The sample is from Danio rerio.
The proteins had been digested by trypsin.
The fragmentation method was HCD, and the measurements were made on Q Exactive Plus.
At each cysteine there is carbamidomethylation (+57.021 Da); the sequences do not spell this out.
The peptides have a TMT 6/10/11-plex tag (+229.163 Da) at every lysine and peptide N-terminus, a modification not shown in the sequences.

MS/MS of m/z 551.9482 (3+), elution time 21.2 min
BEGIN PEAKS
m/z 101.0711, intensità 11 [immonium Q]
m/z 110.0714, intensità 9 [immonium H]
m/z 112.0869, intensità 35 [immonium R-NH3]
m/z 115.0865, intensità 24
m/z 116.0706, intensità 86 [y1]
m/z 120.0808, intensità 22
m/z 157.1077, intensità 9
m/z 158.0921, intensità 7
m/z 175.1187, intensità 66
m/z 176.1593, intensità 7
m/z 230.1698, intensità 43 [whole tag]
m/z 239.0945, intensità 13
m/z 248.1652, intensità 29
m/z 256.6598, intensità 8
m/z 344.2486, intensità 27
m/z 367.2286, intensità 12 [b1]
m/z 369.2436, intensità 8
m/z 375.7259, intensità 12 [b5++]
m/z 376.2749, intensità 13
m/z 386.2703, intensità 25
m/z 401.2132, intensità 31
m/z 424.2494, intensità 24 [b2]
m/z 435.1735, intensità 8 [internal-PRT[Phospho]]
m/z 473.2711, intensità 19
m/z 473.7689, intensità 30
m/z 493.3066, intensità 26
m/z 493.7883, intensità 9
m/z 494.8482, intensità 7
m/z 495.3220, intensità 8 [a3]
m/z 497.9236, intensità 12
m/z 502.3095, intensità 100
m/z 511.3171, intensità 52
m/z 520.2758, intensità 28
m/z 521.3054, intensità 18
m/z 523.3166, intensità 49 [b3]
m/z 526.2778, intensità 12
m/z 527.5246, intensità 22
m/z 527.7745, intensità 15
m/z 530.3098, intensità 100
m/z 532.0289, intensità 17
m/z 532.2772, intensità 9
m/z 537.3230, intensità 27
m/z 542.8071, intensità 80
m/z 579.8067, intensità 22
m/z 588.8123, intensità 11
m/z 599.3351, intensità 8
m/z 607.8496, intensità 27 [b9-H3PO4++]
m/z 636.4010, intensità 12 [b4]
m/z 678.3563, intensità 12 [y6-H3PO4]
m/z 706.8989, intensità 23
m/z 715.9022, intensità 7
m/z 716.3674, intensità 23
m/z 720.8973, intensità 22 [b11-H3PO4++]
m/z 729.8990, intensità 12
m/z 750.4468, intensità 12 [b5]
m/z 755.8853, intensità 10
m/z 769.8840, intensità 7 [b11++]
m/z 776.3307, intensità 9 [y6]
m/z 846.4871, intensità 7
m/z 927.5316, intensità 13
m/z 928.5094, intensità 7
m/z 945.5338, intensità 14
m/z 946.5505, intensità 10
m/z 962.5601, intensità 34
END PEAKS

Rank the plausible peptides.
HGVLNQPRT[Phospho]PEP
Reliability: high, 99%